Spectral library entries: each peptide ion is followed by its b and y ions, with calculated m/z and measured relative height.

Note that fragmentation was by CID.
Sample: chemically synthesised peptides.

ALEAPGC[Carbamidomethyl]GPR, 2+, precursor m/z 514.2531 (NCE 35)
175.119 1 y1
185.128 21 b2
272.172 2 y2
314.171 16 b3
322.153 16 y6++
329.193 7 y3
357.671 7 y7++
385.208 44 b4
422.193 27 y8++
478.735 3 y9++
482.261 3 b5
489.224 1 y4
539.282 1 b6
546.245 3 y5
643.298 100 y6
699.313 4 b7
714.335 35 y7
756.334 2 b8
843.378 24 y8
853.387 1 b9

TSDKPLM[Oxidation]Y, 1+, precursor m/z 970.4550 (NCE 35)
304.114 2 b3
329.117 15 y2
432.209 8 b4
442.201 4 y3
529.262 4 b5
539.253 100 y4
642.346 19 b6
667.348 28 y5
782.375 15 y6
789.381 38 b7
869.407 3 y7

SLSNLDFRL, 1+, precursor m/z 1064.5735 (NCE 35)
402.198 2 b4
435.271 100 y3
515.282 6 b5
550.298 5 y4
630.309 2 b6
663.382 2 y5
777.378 6 b7
777.425 6 y6
864.457 5 y7
933.479 28 b8
977.541 1 y8

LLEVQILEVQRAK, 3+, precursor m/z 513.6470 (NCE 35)
147.113 1 y1
227.175 6 b2
301.193 1 y5++
356.218 1 b3
365.714 1 y6++
374.251 1 y3
422.256 1 y7++
455.286 1 b4
478.798 1 y8++
502.310 1 y4
542.827 3 y9++
583.345 1 b5
592.362 5 y10++
601.378 1 y5
656.883 100 y11++
661.396 1 b11++
696.429 1 b6
713.425 13 y12++
730.421 1 y6
809.513 1 b7
843.505 1 y7
938.556 1 b8
956.589 1 y8
1037.624 1 b9
1183.716 1 y10

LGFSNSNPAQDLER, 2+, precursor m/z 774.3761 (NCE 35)
304.162 4 y2
318.181 1 b3
405.213 1 b4
417.246 9 y3
515.252 2 y9++
519.256 4 b5
532.273 19 y4
572.273 3 y10++
606.288 3 b6
615.789 7 y11++
660.331 13 y5
689.323 11 y12++
717.834 3 y13++
720.331 12 b7
731.368 7 y6
817.384 2 b8
828.421 100 y7
888.421 4 b9
942.464 28 y8
1016.480 5 b10
1029.496 20 y9
1131.506 6 b11
1143.539 11 y10
1230.571 8 y11
1244.591 4 b12
1373.633 4 b13
1377.639 1 y12
1434.661 1 y13

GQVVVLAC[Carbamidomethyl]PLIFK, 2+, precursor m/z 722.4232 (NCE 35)
285.156 1 b3
294.181 2 y2
384.224 1 b4
407.265 1 y3
481.281 1 y8++
483.293 1 b5
520.349 2 y4
530.815 1 y9++
580.349 3 y10++
596.377 3 b6
617.402 3 y5
629.883 2 y11++
667.414 6 b7
693.913 100 y12++
777.433 6 y6
827.444 2 b8
848.470 5 y7
961.554 4 y8
1037.581 1 b10
1060.622 4 y9
1150.665 5 b11
1159.691 2 y10
1258.759 1 y11
1297.734 1 b12